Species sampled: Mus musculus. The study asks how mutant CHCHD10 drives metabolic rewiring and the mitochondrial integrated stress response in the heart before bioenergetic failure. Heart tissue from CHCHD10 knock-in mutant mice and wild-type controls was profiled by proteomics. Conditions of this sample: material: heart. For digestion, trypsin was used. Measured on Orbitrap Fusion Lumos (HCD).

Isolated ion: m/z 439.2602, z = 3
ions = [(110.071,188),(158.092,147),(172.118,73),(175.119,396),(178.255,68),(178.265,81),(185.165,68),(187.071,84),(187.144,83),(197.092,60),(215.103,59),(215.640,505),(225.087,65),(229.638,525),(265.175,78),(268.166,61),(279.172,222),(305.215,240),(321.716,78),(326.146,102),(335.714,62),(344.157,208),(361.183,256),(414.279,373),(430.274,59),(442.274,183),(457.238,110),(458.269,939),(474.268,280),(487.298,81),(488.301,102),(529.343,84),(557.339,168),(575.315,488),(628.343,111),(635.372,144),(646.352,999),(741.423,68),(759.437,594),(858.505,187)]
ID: (+304.21)-H(+15.99)VLATLGER
Chance of being right: 0.90
PTMs: a TMTpro tag on the N-terminus and oxidation on H1; Formula: C51[13C]7H99N15[15N]2O17; Theoretical neutral mass: 1314.7580 Da; Precursor mass error: +0.6 ppm; Bonds covered: 7 of 8; Organism: Mus musculus; Residues the ladder does not order: G7-E8
Annotation: 646.352 y6+, 458.269 b1+, 759.437 y7+, 229.638 b1++, 575.315 y5+, 175.119 y1+, 474.268 y4+, 361.183 y3+, 305.215 tag ion, 279.172 b2++, 344.157 y3-NH3+, 110.071 immonium H, 858.505 y8+, 557.339 b2+, 158.092 y1-NH3+, 628.343 y6-H2O+, 457.238 y4-NH3+, 187.071 int(GE), 529.343 a2+, 741.423 y7-H2O+, 335.714 b3++, 430.274 a1+